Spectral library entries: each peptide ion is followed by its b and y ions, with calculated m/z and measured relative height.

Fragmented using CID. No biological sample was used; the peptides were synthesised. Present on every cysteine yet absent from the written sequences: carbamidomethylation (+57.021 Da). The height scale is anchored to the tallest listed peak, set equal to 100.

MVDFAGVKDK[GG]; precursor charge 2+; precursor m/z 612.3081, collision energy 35
231.116 | 5 [b2]
261.156 | 9 [y1]
330.687 | 2 [y5^2]
346.143 | 18 [b3]
366.206 | 1 [y6^2]
376.183 | 12 [y2]
439.740 | 2 [y7^2]
482.234 | 5 [b9^2]
493.212 | 7 [b4]
497.254 | 9 [y8^2]
504.278 | 34 [y3]
546.788 | 21 [y9^2]
564.249 | 20 [b5]
603.346 | 100 [y4]
621.270 | 4 [b6]
660.367 | 65 [y5]
720.339 | 17 [b7]
731.405 | 31 [y6]
848.433 | 3 [b8]
878.473 | 13 [y7]
963.460 | 13 [b9]
993.500 | 27 [y8]
1092.568 | 2 [y9]

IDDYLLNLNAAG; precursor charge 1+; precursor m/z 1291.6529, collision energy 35
507.209 | 2 [b4]
559.283 | 5 [y6]
620.293 | 5 [b5]
672.367 | 7 [y7]
733.377 | 7 [b6]
785.452 | 6 [y8]
847.420 | 21 [b7]
948.515 | 2 [y9]
960.504 | 38 [b8]
1063.542 | 1 [y10]
1074.547 | 21 [b9]
1145.584 | 93 [b10]
1216.621 | 100 [b11]

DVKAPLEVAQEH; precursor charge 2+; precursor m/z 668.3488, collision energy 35
215.103 | 2 [b2]
285.119 | 4 [y2]
312.689 | 2 [b6^2]
343.198 | 7 [b3]
377.211 | 2 [b7^2]
413.178 | 4 [y3]
414.235 | 34 [b4]
426.745 | 2 [b8^2]
462.263 | 4 [b9^2]
484.215 | 15 [y4]
497.254 | 8 [y9^2]
511.287 | 6 [b5]
526.293 | 6 [b10^2]
561.301 | 59 [y10^2]
583.283 | 17 [y5]
590.814 | 13 [b11^2]
610.835 | 65 [y11^2]
624.372 | 21 [b6]
712.326 | 11 [y6]
753.414 | 8 [b7]
825.410 | 7 [y7]
852.483 | 11 [b8]
922.463 | 100 [y8]
923.520 | 53 [b9]
993.500 | 49 [y9]
1051.578 | 5 [b10]
1121.595 | 2 [y10]
1180.621 | 16 [b11]